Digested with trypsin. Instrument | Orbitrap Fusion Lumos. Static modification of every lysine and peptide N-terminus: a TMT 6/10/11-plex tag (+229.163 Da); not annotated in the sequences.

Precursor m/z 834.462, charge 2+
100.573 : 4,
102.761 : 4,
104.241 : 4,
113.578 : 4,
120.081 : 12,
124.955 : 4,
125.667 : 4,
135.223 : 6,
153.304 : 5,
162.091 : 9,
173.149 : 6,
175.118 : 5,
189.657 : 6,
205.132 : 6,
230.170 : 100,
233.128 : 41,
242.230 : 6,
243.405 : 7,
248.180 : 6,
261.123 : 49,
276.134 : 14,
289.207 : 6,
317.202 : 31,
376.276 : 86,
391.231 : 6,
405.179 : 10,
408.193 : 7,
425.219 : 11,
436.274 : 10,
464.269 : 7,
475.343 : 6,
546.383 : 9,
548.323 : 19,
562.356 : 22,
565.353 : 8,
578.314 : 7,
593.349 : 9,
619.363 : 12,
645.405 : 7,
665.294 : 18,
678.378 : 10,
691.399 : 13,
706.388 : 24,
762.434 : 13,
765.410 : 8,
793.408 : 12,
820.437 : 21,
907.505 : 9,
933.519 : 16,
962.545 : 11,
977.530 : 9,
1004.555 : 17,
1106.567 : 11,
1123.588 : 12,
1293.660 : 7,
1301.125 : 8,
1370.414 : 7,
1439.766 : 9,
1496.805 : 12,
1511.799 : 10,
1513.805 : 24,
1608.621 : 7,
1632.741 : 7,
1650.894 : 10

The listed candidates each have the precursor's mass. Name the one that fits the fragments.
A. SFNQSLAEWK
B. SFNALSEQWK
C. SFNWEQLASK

SFNQSLAEWK, candidate A.

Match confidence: 0.99
Assigned peaks: 120.081 -> F immonium, 230.170 -> cleaved tag, 289.207 -> a1, 317.202 -> b1, 376.276 -> y1, 436.274 -> a2, 464.269 -> b2, 562.356 -> y2, 578.314 -> b3, 691.399 -> y3, 762.434 -> y4, 765.410 -> a5, 793.408 -> b5, 962.545 -> y6, 977.530 -> b7, 1106.567 -> b8